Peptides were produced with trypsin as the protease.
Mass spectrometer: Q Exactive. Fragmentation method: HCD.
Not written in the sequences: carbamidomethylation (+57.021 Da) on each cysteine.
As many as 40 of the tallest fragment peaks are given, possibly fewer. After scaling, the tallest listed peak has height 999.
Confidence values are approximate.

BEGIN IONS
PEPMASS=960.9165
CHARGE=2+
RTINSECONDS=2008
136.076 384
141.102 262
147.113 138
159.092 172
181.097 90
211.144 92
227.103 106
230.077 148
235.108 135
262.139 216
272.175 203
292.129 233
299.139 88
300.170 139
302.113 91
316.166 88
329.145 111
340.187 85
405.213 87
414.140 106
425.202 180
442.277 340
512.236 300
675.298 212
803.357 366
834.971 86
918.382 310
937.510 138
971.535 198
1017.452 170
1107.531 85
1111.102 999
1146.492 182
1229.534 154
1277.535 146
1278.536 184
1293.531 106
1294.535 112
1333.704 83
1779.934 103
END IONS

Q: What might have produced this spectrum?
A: {"IWDNVM(ox)EVDGAYSYDK": "99%"}

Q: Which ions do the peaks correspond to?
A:
y1	147.11
y2	262.14
y3	425.20
y4	512.24
y5	675.30
y7	803.36
y8	918.38
y9	1017.45
y10	1146.49
y11	1293.53
b2	300.17
y11-CH4SO	1229.53
a2	272.18
int(DN)	230.08
int(AY)	235.11
int(GAY)	292.13
int(WD)	302.11
int(DNV)	329.15
immonium Y	136.08
immonium W	159.09
y11 13C	1294.54